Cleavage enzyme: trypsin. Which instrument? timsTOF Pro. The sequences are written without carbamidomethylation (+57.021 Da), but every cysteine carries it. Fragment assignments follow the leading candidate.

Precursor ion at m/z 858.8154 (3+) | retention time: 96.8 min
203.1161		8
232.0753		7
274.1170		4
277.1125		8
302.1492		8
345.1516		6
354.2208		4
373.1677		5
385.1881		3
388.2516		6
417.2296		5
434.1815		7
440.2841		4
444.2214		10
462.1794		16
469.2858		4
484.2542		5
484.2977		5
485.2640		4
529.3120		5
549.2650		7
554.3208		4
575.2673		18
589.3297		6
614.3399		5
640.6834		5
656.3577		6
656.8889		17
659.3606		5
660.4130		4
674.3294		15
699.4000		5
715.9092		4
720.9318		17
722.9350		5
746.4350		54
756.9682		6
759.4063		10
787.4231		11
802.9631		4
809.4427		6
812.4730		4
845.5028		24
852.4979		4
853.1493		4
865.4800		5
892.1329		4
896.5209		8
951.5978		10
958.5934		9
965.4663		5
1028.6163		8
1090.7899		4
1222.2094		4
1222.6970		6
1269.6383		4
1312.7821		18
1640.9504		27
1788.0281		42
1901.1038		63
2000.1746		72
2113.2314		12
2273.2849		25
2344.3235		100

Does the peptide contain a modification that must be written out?
No reportable modification.

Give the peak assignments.
388.25 (y4); 746.44 (y8); 845.50 (y9 +V); 958.59 (y10 +L); 1312.78 (y14); 656.89 (y14 2+); 720.93 (y15 2+ +K); 1640.95 (y17 +EA); 1788.03 (y18 +F); 1901.10 (y19 +L); 2000.17 (y20 +V); 2113.23 (y21 +I); 2273.28 (y22 +C); 2344.32 (y23 +A); 1222.21 (y24 2+ +V); 302.15 (b3 +MVA); 462.18 (b4 +C); 575.27 (b5 +I); 674.33 (b6 +V); 787.42 (b7 +L); 865.48 (b16 2+); 812.47 (y17-NH3 2+); 853.15 (precursor-NH3 3+); 232.08 (int(AC))

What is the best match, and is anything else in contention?
MVACIVLFEAKPSVALVSSLAGALK
Reliability: 0.99
Close rivals: none

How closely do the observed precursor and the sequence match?
The calculated m/z is 858.8181, so the error is -3.2 ppm.

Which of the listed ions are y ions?
y4, y8, y9, y10, y14, y15, y17, y18, y19, y20, y21, y22, y23 and y24.

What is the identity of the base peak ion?
At m/z 2344.3235 the ion is y23, which denotes the last 23 residues (ACIVLFEAKPSVALVSSLAGALK), charge 1+.

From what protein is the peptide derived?
Vitellogenin (LOC113039914, A0A6P6J2U4, Carassius auratus), residues 552 to 576; the same sequence is also encoded elsewhere (other genes: 5).